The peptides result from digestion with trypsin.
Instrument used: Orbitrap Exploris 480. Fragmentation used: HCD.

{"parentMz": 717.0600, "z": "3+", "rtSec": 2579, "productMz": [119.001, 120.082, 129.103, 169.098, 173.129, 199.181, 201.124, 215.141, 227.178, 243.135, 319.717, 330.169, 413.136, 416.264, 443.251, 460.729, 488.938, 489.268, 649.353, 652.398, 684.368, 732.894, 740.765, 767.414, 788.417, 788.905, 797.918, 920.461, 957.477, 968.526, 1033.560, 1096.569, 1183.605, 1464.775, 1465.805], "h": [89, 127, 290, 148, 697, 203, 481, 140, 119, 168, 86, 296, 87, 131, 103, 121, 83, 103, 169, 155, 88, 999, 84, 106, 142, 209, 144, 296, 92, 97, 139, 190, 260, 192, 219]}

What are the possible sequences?
TVELLEPALSETVDHVLAGR (99%)

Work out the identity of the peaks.
  416.26 y4
  652.40 y6 +HV
  767.41 y7 +D
  1096.57 y10 +ETV
  1183.61 y11 +S
  684.37 y13^2 +AL
  1464.78 y14 +P
  732.89 y14^2
  201.12 b2 +TV
  330.17 b3 +E
  443.25 b4 +L
  788.42 y15-H2O^2
  788.91 y15-NH3^2
  173.13 a2
  169.10 int. PA
  199.18 int. LL-CO
  215.14 int. EL-CO
  227.18 int. LL
  243.14 int. EL

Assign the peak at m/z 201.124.
It is b2 at m/z 201.124: the first 2 residues (TV), charge 1+.

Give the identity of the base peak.
Peak at m/z 732.894, assigned y14^2: the last 14 residues (PALSETVDHVLAGR), charge 2+.